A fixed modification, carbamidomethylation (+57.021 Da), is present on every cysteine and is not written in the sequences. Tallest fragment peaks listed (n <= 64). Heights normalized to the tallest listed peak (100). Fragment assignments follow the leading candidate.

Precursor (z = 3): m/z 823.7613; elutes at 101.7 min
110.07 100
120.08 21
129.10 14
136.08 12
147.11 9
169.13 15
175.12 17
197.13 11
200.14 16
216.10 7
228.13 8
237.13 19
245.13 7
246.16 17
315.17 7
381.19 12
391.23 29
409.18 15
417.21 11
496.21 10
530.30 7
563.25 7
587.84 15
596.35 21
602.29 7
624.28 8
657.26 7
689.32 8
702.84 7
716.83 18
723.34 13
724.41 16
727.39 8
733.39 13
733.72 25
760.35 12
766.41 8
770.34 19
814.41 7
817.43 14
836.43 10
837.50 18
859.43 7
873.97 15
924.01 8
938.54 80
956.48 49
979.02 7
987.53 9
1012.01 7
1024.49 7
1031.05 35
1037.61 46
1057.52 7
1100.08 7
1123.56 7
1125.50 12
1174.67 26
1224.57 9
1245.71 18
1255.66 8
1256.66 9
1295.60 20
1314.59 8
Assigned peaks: 175.12 y1, 596.35 y6, 724.41 y7, 837.50 y8, 938.54 y9, 1037.61 y10, 1174.67 y11, 587.84 y11++, 1245.71 y12, 817.43 y15++, 873.97 y16++, 987.53 y18++, 1031.05 y19++, 733.39 y20+++, 766.41 y21+++, 409.18 b4, 496.21 b5, 624.28 b6, 723.34 b7, 836.43 b8, 1125.50 b10, 563.25 b10++, 1224.57 b11, 1295.60 b12, 716.83 b13++, 979.02 y18-NH3++, 381.19 a4, 200.14 int. QV-CO, 216.10 int. SQ, 228.13 int. QV, 237.13 int. VH, 315.17 int. SQV, 110.07 Imm-H, 733.72 y20+++ isotope
Call: GDVHSQVICEVAHVTLQGGPPLR
Estimated probability: 0.99
Alternative assignments: -
Modifications: only the fixed ones
Molecular formula: C106H173N33O33S
Precursor mass error: +1.1 ppm
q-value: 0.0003
Protein match: Tyrosine-protein phosphatase non-receptor type substrate 1 (SIRPA, O46631)
Organism: Bos taurus
Measured neutral mass: 2468.262 Da
Peptide ends: one end was not made by the enzyme

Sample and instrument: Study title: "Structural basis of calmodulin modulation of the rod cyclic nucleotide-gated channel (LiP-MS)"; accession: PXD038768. Material from Bos taurus was analysed. Recorded for this sample: material: rod outer segment membranes. The protease here was trypsin. Spectra from Orbitrap Exploris 480, fragmentation method HCD.